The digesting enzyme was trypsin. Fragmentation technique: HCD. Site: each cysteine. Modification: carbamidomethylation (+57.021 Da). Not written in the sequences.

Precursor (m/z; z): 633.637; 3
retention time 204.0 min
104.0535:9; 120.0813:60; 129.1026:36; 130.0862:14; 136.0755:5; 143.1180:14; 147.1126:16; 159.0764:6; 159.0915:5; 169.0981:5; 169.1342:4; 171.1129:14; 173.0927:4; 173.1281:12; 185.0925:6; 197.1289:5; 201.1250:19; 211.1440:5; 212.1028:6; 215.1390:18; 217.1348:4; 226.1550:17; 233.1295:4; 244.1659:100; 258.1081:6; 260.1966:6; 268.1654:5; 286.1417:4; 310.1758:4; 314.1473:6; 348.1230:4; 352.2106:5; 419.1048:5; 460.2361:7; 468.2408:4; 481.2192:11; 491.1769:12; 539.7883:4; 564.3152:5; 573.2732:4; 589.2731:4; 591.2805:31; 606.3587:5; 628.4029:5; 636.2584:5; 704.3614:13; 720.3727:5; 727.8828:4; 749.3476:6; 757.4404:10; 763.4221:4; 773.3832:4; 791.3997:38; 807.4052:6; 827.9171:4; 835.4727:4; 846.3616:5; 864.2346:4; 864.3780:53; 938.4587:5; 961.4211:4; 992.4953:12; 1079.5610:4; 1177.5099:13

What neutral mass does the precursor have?
(m/z − 1.00728) × 3 = 1897.889 Da.

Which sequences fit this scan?
LPYPYDDPFSLMTDPK
P(correct): 99%

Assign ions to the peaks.
ion	m/z
imm. M	104.05
imm. F	120.08
y1-H2O	129.10
y1-NH3	130.09
imm. Y	136.08
y1	147.11
internal-SL-CO	173.13
internal-SL	201.13
b2	211.14
y2-H2O	226.16
y2	244.17
internal-MTD	348.12
y4	460.24
internal-PYDD	491.18
y5-H2O	573.27
y5	591.28
y6	704.36
b6	749.35
y7-H2O	773.38
y7	791.40
b7-H2O	846.36
b7	864.38
y8	938.46
b8	961.42
b10-H2O	1177.51

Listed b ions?
b2, b6, b7 and b8.

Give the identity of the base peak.
Identity of m/z 244.1659: y2 - the last 2 residues (PK), charge 1+.

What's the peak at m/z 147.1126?
The signal at m/z 147.1126 is annotated y1: the last residue (K), charge 1+.